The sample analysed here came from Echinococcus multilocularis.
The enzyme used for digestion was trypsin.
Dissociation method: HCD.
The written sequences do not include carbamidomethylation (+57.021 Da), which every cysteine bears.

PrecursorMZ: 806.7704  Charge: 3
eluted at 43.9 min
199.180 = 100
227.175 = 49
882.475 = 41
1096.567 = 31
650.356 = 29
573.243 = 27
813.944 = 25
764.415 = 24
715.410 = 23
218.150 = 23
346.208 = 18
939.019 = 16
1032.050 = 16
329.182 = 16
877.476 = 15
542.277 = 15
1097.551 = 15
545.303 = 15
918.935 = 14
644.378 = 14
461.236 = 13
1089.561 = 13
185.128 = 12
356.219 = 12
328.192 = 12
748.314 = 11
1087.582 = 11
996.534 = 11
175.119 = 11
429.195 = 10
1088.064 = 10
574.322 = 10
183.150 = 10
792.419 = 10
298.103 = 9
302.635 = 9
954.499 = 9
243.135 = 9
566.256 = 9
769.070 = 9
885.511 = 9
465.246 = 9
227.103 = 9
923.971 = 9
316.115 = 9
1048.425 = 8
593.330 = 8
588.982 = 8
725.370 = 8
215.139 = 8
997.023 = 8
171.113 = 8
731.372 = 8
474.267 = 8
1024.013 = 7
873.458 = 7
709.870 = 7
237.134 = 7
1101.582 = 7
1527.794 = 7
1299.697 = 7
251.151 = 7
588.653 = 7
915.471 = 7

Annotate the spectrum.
{"199.180": "a2", "215.139": "int LE-CO", "218.150": "y2", "227.175": "b2", "237.134": "int HV", "243.135": "int LE", "251.151": "int IH", "298.103": "int EAD-H2O", "316.115": "int EAD", "328.192": "y6-H2O(2+)", "329.182": "y3-NH3", "346.208": "y3", "356.219": "b3", "429.195": "int LEAD", "461.236": "y4", "465.246": "int DIHV", "542.277": "b5", "574.322": "y5", "650.356": "y11(2+)", "764.415": "y13(2+)", "792.419": "b7", "813.944": "y14(2+)", "873.458": "b15(2+)", "882.475": "y15(2+)", "939.019": "y16(2+)", "996.534": "y17(2+)", "1032.050": "y18(2+)", "1087.582": "y19-H2O(2+)", "1088.064": "y19-NH3(2+)", "1096.567": "y19(2+)", "1101.582": "b10-H2O", "1299.697": "y11", "1527.794": "y13"}

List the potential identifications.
{"LLEADIHVLDDRLNQVLDQAK": "very high, 99%"}
Probable co-eluting peptide: LITVEDHGPEGGLSEAVAVALGER (3+, m/z 807.09): y1 175.119, y4 474.267, y5 545.303, y7 715.410, y9 885.511